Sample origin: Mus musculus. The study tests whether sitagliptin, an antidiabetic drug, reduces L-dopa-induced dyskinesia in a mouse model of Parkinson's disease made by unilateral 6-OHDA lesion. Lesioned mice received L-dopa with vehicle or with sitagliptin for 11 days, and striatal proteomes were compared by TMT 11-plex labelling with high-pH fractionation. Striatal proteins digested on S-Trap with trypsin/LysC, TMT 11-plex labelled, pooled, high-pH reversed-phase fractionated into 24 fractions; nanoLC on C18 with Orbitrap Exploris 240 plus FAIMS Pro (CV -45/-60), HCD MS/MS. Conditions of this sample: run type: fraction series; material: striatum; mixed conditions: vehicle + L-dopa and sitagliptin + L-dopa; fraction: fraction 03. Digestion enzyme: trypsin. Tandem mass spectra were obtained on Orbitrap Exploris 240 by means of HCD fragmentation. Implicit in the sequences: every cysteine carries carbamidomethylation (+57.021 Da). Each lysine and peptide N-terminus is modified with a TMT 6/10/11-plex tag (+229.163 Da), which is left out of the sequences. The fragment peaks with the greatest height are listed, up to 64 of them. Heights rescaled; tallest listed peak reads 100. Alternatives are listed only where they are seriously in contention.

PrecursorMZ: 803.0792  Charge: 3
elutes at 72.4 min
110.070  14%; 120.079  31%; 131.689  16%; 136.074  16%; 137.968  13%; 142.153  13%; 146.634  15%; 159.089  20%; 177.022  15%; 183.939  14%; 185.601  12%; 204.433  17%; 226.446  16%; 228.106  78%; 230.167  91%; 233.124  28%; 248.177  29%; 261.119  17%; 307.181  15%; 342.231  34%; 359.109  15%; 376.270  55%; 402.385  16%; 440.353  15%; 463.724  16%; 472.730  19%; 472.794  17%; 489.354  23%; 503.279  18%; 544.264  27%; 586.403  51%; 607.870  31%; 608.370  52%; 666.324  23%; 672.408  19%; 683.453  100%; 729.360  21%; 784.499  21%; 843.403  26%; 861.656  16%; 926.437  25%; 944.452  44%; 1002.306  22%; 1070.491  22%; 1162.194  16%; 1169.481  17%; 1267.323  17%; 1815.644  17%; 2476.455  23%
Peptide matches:
- GNVDNNTPYANSFTPPIK [0.90]
Modified residues: only the fixed ones
Monoisotopic mass: 2406.2585 Da
Error: -17.7 ppm
Share of listed intensity explained: 42%
Backbone bonds with an ion: 8 of 17
Protein match: EGF-like repeat and discoidin I-like domain-containing protein 3 (Edil3, O35474)
Precursor neutral mass: 2406.216 Da
Order taken from the database: G1-N5, P8-F13
Fragment ions: y_4 (683.453); cleaved tag (230.167); y_1 (376.270); y_3 (586.403); b_7 (944.452); y_4++ (342.231); imm. F (120.079); b_6 (843.403); b_7-H2O (926.437); y_2 (489.354); b_5 (729.360); y_5 (784.499); imm. Y (136.074)